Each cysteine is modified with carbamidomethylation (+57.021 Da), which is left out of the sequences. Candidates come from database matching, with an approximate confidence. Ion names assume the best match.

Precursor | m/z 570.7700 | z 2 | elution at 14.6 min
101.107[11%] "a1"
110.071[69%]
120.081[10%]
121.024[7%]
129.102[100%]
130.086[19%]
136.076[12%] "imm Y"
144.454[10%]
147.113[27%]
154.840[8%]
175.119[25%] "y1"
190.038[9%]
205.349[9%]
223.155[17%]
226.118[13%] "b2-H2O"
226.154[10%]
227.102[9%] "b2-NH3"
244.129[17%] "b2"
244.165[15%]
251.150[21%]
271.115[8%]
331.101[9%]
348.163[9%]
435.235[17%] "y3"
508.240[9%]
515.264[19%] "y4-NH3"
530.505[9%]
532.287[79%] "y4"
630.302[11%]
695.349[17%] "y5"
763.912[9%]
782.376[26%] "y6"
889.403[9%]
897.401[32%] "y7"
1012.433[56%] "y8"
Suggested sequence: KDDSYPPYR
How sure: 99%
Modified residues: none
Chemical formula: C51H73N13O17
Intensity explained: 45%
Bonds covered: 7 of 8
Protein match: Venom factor isoform X1 (LOC106592053, A0ABM3DZ83)
Protein's organism: Salmo salar
Observed mass: 1139.525 Da
Order not fixed by the main ion series: P7-Y8

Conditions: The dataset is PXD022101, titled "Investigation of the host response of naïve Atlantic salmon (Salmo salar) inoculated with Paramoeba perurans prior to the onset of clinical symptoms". Organism: Salmo salar. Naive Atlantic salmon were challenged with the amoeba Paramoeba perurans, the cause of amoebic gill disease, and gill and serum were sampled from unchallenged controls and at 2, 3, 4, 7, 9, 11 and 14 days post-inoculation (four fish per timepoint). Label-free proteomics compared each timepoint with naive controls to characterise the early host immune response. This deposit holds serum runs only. Sample details: material: blood serum. Digest: trypsin. Instrument: Q Exactive (fragmentation by HCD).